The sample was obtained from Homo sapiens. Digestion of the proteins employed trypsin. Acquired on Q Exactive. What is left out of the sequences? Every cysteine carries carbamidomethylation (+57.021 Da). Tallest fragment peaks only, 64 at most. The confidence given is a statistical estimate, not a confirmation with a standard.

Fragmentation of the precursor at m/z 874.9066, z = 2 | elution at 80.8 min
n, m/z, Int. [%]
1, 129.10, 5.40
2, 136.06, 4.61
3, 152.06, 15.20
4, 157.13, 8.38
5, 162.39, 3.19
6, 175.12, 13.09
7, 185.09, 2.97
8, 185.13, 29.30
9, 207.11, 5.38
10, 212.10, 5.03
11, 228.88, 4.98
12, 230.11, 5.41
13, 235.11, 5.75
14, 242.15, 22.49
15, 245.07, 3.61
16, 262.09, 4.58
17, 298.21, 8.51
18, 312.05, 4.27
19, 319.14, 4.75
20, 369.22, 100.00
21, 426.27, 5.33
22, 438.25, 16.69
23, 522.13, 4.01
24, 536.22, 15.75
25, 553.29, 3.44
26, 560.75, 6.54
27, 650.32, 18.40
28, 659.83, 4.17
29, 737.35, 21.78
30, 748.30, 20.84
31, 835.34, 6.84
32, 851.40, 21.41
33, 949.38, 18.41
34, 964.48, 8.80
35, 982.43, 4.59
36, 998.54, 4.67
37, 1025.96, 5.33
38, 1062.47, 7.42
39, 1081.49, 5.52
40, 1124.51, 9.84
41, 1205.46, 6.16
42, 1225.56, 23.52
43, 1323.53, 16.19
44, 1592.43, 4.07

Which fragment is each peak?
y1 175.12 | y3 369.22 | y4 536.22 | y6 748.30 | y7 835.34 | y8 949.38 | y9 1062.47 | y11 1323.53 | b2 185.13 | b3 298.21 | b4 426.27 | y4-H3PO4 438.25 | y6-H3PO4 650.32 | y7-H3PO4 737.35 | y8-H3PO4 851.40 | y9-H3PO4 964.48 | y10-H3PO4 1124.51 | y10-NH3 1205.46 | y11-H3PO4 1225.56 | a2 157.13 | int SP 185.09 | int QT-H2O 212.10 | int QT 230.11 | int IQ 242.15 | int TC 262.09

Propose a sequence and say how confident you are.
1. ALIQTCLNSPDS[Phospho]PPR: 0.99

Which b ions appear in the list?
b2, b3 and b4.

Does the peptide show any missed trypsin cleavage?
Missed sites: 0.

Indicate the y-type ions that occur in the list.
y1, y3, y4, y6, y7, y8, y9 and y11.

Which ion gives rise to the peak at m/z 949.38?
That's y8 at m/z 949.38, in other words the last 8 residues (NSPDSPPR), charge 1+.